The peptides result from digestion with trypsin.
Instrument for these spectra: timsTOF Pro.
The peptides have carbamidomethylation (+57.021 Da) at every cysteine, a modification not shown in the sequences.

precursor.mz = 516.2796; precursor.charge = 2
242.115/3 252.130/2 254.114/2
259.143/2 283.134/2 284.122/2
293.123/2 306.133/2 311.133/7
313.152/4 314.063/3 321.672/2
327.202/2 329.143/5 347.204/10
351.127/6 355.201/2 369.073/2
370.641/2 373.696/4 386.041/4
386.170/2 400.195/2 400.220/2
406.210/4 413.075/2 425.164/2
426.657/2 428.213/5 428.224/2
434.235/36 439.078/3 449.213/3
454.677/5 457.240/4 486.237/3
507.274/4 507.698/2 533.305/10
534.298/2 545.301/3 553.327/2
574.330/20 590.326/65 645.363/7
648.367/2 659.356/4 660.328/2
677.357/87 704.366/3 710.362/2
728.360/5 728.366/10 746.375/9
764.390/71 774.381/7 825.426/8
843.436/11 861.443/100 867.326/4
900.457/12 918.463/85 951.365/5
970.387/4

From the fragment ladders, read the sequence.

The precursor at m/z 516.2796, charge 2+, has a neutral mass of 1030.545 Da.

Starting from water plus a proton (19.018), the y series reads from the C-terminus:
y ion 347.204: +328.186 = a gap of unknown composition
y ion 434.235: +87.031 = S
y ion 533.305: +99.070 = V
y ion 590.326: +57.021 = G
y ion 677.357: +87.031 = S
y ion 764.390: +87.033 = S
y ion 861.443: +97.053 = P
y ion 918.463: +57.020 = G
Last y ion to whole peptide (MH+): 113.09 = L/I

Combined: LGPSSGVS(328.186 Da). These steps give only the mass of each gap. L is written for L/I.

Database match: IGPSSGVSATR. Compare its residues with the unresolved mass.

ATR accounts for the 328.186 gap (calc. 328.186).
Total: 1030.541 Da calculated, 1030.545 Da from the precursor.

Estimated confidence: 99%
Assignments: 242.115 int(GPS) | 259.143 y(2)-NH3 | 327.202 a(4) | 347.204 y(3) | 355.201 b(4) | 373.696 y(8)-H2O^2 | 428.213 int(PSSGV) | 434.235 y(4) | 507.274 precursor-H2O^2 | 533.305 y(5) | 590.326 y(6) | 660.328 y(7)-NH3 | 677.357 y(7) | 746.375 y(8)-H2O | 764.390 y(8) | 843.436 y(9)-H2O | 861.443 y(9) | 900.457 y(10)-H2O | 918.463 y(10)